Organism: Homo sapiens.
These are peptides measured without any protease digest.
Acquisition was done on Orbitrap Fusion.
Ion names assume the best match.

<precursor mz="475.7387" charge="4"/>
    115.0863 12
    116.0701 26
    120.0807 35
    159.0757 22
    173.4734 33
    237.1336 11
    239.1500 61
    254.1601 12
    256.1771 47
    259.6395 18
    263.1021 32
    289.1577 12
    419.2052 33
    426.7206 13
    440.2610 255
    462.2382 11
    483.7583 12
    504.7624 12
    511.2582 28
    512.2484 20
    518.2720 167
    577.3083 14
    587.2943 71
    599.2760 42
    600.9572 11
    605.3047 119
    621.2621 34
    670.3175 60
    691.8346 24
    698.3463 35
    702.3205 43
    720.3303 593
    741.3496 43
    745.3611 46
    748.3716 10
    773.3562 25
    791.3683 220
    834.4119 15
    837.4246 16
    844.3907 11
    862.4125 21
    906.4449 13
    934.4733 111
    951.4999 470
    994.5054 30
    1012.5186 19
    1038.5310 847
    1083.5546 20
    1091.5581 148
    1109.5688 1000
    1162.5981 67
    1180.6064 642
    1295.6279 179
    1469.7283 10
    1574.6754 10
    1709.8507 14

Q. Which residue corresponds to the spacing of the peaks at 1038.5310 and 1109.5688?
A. The spacing comes out at 71.0378. That corresponds to alanine (A), residue mass 71.0371.

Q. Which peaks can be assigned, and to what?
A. 116.07 y(1) +P, 440.26 y(4) +PRA, 698.35 y(6) +EE, 951.50 y(8) +PR, 1038.53 y(9) +S, 1109.57 y(10) +A, 1180.61 y(11) +A, 1295.63 y(12) +D, 691.83 y(13)^2 +S, 600.96 y(16)^3 +RFD, 256.18 b(2) +VR, 518.27 b(4) +FD, 259.64 b(4)^2, 605.30 b(5) +S, 720.33 b(6) +D, 791.37 b(7) +A, 862.41 b(8) +A, 837.42 y(7)-NH3, 934.47 y(8)-NH3, 511.26 y(9)-NH3^2, 1091.56 y(10)-H2O, 1162.60 y(11)-H2O, 239.15 b(2)-NH3, 120.08 b(2)-NH3^2, 587.29 b(5)-H2O, 702.32 b(6)-H2O, 773.36 b(7)-H2O, 844.39 b(8)-H2O, 577.31 a(5), 834.41 a(8), 159.08 internal AS, 254.16 internal PR, 263.10 internal FD, 419.21 internal RFD, 512.25 internal PREE

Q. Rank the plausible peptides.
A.
  VRFDSDAASPREEPRAP [0.99]

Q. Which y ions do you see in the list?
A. y1, y4, y6, y8, y9, y10, y11, y12, y13 and y16.